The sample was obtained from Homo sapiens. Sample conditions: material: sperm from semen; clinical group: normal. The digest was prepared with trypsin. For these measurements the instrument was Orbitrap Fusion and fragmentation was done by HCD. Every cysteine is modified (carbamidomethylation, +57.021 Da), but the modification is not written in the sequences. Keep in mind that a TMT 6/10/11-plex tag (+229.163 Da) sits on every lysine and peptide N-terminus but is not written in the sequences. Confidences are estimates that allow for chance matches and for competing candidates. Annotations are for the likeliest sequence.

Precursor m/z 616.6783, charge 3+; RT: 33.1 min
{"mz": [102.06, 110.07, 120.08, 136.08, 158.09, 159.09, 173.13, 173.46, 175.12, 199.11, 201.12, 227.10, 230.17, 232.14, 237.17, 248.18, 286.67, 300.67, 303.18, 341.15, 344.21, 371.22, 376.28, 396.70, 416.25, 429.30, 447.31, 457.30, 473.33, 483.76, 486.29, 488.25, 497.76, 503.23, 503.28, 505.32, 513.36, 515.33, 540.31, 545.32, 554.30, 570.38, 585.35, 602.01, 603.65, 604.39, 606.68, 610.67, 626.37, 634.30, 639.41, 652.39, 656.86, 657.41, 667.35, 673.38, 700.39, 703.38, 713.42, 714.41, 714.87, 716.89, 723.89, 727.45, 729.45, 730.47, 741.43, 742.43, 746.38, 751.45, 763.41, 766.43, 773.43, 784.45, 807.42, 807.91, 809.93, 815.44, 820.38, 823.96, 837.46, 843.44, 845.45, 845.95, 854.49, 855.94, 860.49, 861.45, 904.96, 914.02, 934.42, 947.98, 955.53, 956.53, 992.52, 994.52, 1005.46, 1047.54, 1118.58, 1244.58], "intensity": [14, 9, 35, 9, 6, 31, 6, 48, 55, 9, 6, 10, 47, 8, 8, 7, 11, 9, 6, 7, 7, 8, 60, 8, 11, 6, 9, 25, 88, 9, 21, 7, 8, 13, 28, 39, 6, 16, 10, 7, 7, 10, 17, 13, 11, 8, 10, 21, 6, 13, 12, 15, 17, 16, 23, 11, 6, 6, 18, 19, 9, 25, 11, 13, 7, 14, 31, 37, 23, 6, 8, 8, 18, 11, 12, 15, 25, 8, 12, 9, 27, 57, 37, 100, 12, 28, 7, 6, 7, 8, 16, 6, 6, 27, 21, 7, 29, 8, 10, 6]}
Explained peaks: -
Matches: not identified